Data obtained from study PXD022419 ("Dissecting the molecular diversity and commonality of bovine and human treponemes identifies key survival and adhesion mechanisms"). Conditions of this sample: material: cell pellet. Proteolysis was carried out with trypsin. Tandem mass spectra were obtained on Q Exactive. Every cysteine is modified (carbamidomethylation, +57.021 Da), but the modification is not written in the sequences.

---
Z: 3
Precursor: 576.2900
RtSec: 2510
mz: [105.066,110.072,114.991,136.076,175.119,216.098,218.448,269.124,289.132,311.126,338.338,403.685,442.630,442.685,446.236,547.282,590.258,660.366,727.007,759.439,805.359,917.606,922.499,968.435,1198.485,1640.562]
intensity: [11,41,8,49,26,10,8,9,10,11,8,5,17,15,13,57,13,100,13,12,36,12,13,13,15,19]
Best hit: SQHSHIDYVLTAAER (prob. 99%)
Molecular formula: C74H115N23O25 | Monoisotopic mass: 1725.8434 Da | Matched intensity: 70% | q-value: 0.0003 | Protein: Diadenylate cyclase (dacA, A0AA87NPT6)
Fragment matches:
m/z 110.07: H immonium
m/z 136.08: Y immonium
m/z 175.12: y1
m/z 216.10: b2
m/z 289.13: b5^2
m/z 446.24: y4
m/z 547.28: y5
m/z 660.37: y6
m/z 759.44: y7
m/z 805.36: b7
m/z 922.50: y8
m/z 968.44: b8